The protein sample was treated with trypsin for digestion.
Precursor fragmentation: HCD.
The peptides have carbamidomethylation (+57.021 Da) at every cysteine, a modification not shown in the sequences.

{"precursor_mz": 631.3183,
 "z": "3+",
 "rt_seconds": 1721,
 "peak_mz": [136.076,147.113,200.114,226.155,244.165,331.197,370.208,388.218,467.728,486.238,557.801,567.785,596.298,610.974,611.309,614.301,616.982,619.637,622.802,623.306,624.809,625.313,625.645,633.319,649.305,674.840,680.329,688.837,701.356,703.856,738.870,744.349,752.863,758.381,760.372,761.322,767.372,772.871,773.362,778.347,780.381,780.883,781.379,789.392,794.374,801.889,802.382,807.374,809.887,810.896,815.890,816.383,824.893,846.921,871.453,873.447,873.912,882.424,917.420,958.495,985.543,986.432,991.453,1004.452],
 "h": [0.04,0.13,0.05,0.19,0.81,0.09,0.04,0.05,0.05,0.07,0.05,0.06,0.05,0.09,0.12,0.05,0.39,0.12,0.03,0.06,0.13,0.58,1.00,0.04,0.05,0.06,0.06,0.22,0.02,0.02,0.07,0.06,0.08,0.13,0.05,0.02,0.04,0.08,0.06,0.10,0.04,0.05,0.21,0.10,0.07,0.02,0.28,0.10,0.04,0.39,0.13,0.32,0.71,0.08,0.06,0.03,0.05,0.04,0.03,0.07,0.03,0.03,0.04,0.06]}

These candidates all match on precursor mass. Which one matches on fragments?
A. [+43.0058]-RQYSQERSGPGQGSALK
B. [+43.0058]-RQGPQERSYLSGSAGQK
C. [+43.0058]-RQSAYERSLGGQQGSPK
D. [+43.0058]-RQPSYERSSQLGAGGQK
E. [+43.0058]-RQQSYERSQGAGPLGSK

Choose C, [+43.0058]-RQSAYERSLGGQQGSPK.

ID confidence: 99%
Matched peaks:
parent-NH3+++ 625.65
y2 244.17
b15++ 824.89
parent-H2O+++ 625.31
b15-NH3++ 816.38
b12++ 688.84
b14++ 781.38
y2-H2O 226.16
y1 147.11
y8 758.38
b11++ 624.81
b15-H2O++ 815.89
b6 778.35
y3 331.20
b13++ 752.86
y16++ 846.92
b4 486.24
y10 958.50
b12-NH3++ 680.33
b9++ 567.79
b8-NH3 1004.45
b13-NH3++ 744.35
y11++ 557.80
b1 200.11
y4 388.22
b7++ 467.73
b10++ 596.30
b5 649.31
y4-H2O 370.21
imm. Y 136.08
b7-NH3 917.42
y7 701.36
y13++ 703.86
b6-NH3 761.32